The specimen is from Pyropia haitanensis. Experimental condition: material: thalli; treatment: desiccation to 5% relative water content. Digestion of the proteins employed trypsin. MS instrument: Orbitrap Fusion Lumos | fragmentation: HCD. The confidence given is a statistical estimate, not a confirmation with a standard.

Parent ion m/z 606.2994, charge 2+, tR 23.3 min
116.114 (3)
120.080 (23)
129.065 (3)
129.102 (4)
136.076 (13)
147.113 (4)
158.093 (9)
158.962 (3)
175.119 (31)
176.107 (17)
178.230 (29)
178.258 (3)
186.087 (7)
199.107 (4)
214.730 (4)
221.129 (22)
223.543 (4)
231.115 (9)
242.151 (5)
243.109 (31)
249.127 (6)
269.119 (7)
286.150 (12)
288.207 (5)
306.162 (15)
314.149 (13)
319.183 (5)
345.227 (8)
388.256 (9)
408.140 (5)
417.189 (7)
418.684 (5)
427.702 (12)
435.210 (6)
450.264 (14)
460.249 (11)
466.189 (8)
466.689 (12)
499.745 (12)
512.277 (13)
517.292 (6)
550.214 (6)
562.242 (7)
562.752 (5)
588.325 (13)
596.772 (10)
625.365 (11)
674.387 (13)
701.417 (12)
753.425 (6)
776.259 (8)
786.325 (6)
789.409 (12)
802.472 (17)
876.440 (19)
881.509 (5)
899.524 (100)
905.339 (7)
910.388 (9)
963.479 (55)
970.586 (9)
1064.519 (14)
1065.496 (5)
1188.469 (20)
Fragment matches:
175.119	y1
345.227	y3
460.249	y4
674.387	y6
789.409	y7
876.440	y8
963.479	y9
1064.519	y10
249.127	b2
158.093	y1-NH3
231.115	b2-H2O
221.129	a2
120.080	Imm-F
Interpretation: FTSSDTLDAVR
Estimated probability: 99%
PTMs: none | Chemical formula: C51H82N14O20 | Precursor error: +1.0 ppm | Share of listed intensity explained: 29% | Bond coverage: 8 of 10 | Precursor neutral mass: 1210.584 Da
Likely co-fragmented peptide: GANAPTLAEIQK [z=2] - b2 129.065, y1 147.113, b3 243.109, b4 314.149, y3 388.256, y6 701.417, y7 802.472, y8 899.524